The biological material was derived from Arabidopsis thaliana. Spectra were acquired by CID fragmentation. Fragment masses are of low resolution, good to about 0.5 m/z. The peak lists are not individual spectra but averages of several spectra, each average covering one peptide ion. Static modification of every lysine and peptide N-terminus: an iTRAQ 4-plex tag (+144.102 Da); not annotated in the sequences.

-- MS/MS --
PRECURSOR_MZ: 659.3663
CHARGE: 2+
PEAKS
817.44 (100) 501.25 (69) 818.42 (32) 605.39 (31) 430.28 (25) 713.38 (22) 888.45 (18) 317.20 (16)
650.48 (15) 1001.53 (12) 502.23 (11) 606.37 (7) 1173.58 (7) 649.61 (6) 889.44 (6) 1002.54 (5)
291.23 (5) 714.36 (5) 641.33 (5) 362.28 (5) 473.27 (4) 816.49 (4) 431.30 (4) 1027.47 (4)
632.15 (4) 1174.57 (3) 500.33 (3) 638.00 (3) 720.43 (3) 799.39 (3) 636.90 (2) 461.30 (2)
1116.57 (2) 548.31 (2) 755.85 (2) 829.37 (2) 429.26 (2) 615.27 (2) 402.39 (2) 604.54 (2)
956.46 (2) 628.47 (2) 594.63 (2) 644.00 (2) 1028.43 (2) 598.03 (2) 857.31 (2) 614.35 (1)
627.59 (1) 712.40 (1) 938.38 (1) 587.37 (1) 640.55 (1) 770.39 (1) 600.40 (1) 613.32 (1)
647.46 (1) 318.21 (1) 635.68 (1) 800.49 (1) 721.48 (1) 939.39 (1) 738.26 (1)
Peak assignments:
y1 +K	291.23
y2 +A	362.28
y3 +V	461.30
y4 +S	548.31
y5 +G	605.39
y6 +D	720.43
y7 +P	817.44
y8 +A	888.45
y9 +L	1001.53
y10 +D	1116.57
b2 +GD	317.20
b3 +L	430.28
b4 +A	501.25
b6 +PD	713.38
b10	1027.47
y7-H2O	799.39
a4	473.27
prec-H2O^2	650.48
b3 isotope	431.30
b4 isotope	502.23
y5 isotope	606.37
b6 isotope	714.36
y6 isotope	721.48
y7 isotope	818.42
y8 isotope	889.44
y9 isotope	1002.54
b10 isotope	1028.43
Candidate: GDLAPDGSVAK
Match probability: 99%
Elemental formula: C51[13C]6H96N14[15N]2O19
Calculated mass: 1316.7180 Da
Bond coverage: 10 of 10
From protein: Dihydroxy-acid dehydratase, chloroplastic (DHAD, Q9LIR4)
Location: 434-444